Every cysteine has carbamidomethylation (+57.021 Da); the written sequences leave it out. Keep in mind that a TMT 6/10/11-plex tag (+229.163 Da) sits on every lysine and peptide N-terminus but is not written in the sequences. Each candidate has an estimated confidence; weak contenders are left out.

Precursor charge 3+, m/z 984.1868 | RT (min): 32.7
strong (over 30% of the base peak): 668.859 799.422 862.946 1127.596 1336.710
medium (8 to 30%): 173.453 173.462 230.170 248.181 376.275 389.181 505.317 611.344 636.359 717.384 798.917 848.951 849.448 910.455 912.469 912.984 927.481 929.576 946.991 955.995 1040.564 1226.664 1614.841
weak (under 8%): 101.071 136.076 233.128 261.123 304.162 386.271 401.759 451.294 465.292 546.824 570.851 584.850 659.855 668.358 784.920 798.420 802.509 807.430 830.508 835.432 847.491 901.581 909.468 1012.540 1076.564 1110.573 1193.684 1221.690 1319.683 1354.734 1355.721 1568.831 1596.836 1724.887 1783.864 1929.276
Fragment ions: b9++ (668.859); y4+ (799.422); b9+ (1336.710); y7+ (1127.596); b12++ (862.946); y5+ (927.481); y3+ (636.359); y1+ (376.275); y2+ (505.317); y8+ (1226.664); whole tag (230.170); y6+ (1040.564); b11++ (798.917); b14++ (955.995); y5-NH3+ (910.455); b14-H2O++ (946.991); int. PYQ (389.181); b8++ (611.344); b10++ (717.384); y11+ (1614.841); b6+ (929.576); b8+ (1221.690); b6++ (465.292); immonium Y (136.076); b11+ (1596.836); b7++ (546.824); b9-NH3+ (1319.683); b16++ (1076.564); b5+ (830.508); a11+ (1568.831); int. PY-CO (233.128); y9+ (1354.734); immonium Q (101.071); y5-H2O+ (909.468); b9-H2O++ (659.855); a5+ (802.509); b15++ (1012.540); y7-NH3+ (1110.573); b1+ (386.271); a8+ (1193.684); int. PY (261.123); b12+ (1724.887); a6+ (901.581)
ID: RFPSIVYEDPYQVSLQYMEK
Probability: 99%
Competing matches: none in contention
Formula: C131[13C]8H210N28[15N]2O38S
Mass error: +1.1 ppm
Intensity explained: 81%
Cleavages seen: 16 of 19
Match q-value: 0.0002
Source protein: Testis-specific expressed protein 55 (TEX55, Q96M34)
Protein's organism: Homo sapiens

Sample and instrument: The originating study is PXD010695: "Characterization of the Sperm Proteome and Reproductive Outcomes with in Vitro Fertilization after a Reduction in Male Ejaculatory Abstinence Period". The sample was obtained from Homo sapiens. Conditions of this sample: material: sperm from semen; clinical group: normal. Peptides were produced with trypsin as the protease. Measured on Orbitrap Fusion (HCD).